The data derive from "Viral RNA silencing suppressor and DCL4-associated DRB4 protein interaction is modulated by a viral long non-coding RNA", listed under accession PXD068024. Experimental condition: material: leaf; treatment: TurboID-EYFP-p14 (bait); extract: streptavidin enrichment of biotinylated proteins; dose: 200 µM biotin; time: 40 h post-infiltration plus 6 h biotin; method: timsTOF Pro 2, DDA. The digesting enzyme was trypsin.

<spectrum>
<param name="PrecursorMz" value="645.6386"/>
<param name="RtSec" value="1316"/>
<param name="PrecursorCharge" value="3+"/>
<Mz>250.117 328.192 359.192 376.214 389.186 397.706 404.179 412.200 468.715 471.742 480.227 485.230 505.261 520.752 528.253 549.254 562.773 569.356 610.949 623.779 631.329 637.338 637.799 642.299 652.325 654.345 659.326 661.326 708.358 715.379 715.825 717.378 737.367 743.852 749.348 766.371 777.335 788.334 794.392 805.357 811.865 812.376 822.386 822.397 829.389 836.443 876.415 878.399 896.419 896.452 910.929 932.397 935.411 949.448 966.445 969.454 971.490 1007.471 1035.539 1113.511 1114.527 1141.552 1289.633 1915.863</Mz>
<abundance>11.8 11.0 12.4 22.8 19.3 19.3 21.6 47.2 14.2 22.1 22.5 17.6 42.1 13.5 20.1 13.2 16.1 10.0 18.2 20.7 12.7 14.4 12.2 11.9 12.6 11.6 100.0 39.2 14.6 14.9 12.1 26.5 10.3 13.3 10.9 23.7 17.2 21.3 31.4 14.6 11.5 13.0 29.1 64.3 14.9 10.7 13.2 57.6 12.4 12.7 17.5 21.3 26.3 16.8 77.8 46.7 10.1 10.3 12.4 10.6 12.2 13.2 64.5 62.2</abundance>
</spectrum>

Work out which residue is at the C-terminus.
That is lysine (K).

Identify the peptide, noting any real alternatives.
- NYRPQYFAENFEQTK | 0.99

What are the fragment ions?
{"376.21": "y3+", "505.26": "y4+", "652.33": "y5+", "766.37": "y6+", "966.45": "y8+", "1113.51": "y9+", "829.39": "y13++", "910.93": "y14++", "659.33": "b5+", "822.39": "b6+", "969.45": "b7+", "485.23": "b7++", "520.75": "b8++", "642.30": "b10++", "715.83": "b11++", "359.19": "y3-NH3+", "749.35": "y6-NH3+", "878.40": "y7-NH3+", "805.36": "b6-NH3+", "250.12": "a2+", "631.33": "a5+", "794.39": "a6+"}

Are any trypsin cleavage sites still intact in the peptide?
None were missed.